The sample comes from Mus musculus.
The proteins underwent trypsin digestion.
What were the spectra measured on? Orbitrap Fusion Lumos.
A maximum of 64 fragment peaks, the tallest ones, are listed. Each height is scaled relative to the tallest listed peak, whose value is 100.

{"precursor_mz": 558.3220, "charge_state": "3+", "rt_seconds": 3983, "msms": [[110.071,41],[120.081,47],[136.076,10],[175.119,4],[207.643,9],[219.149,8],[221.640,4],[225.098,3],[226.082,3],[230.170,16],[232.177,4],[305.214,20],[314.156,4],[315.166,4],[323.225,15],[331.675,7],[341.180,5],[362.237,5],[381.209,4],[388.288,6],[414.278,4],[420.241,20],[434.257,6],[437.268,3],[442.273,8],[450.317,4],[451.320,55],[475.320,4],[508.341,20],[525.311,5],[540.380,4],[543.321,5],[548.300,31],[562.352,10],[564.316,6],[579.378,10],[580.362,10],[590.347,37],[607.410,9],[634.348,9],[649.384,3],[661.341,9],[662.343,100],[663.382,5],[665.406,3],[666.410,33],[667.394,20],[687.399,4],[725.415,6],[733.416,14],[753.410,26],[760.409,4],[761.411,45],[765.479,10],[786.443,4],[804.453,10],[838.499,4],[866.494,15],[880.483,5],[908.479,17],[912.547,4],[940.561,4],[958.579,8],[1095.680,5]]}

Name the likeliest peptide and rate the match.
(tmtpro)-DQNVFVSQK(tmtpro) (secure)

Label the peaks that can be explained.
120.081 (immonium F); 305.214 (whole tag); 315.166 (internal VSQ); 420.241 (b1+); 451.320 (y1+); 548.300 (b2+); 562.352 (y2-NH3+); 579.378 (y2+); 634.348 (a3+); 649.384 (y3-NH3+); 662.343 (b3+); 666.410 (y3+); 733.416 (a4+); 761.411 (b4+); 765.479 (y4+); 880.483 (a5+); 908.479 (b5+); 912.547 (y5+)